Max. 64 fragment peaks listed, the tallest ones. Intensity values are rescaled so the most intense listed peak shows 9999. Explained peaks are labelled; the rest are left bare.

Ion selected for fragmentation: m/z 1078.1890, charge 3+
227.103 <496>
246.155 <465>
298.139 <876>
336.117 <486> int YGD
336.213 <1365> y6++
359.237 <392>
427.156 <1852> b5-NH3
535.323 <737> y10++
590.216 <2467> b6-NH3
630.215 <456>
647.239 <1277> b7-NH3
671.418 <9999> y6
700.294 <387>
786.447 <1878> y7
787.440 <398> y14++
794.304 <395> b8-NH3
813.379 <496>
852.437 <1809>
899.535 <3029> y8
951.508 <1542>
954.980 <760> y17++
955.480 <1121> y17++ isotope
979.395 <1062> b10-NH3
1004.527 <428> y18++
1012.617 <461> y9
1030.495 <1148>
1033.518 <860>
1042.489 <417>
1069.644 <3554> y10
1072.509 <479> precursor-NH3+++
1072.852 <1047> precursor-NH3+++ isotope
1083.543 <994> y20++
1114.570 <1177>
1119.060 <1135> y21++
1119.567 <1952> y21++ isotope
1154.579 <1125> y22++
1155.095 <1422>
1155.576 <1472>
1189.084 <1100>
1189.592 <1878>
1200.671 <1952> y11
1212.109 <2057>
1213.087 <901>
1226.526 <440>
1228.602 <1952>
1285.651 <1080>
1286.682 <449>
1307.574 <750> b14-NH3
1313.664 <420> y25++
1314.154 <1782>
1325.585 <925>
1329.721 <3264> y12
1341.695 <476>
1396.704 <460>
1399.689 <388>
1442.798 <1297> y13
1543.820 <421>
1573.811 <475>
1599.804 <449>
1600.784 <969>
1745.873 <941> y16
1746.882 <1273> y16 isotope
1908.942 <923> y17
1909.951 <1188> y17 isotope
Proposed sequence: QGSGNYGFNAATGVYGDMIEMGILDPAKVTR
Est. probability: 99%
Theoretical neutral mass: 3231.5329 Da
Precursor mass error: +3.8 ppm
Explained intensity: 63%
Cleavages seen: 16 of 30
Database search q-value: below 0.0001
Protein: Chaperonin GroEL (groEL, P30718)
Protein's organism: Pseudomonas aeruginosa
Measured neutral mass: 3231.545 Da
Order not fixed by the main ion series: Q1-Y6, G7-N9, T12-G13, G16-D17, P26-R31
Probably co-isolated: EMGETGLLGATIPEAYGGSGLNYVC(cam)YGLIAR (3+), giving 246.155 is y2; 359.237 is y3; 852.437 is y7; 951.508 is y8; 1114.570 is y9; 1341.695 is y11

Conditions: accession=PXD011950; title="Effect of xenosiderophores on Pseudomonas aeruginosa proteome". Derived from Pseudomonas aeruginosa PAO1. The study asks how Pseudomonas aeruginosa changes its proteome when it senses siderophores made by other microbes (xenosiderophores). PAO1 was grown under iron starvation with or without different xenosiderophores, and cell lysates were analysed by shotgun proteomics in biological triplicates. Experimental condition: strain: PAO1; material: cell lysate; medium: iron-starvation medium. Digestion protease: trypsin. Instrument of acquisition: Q Exactive.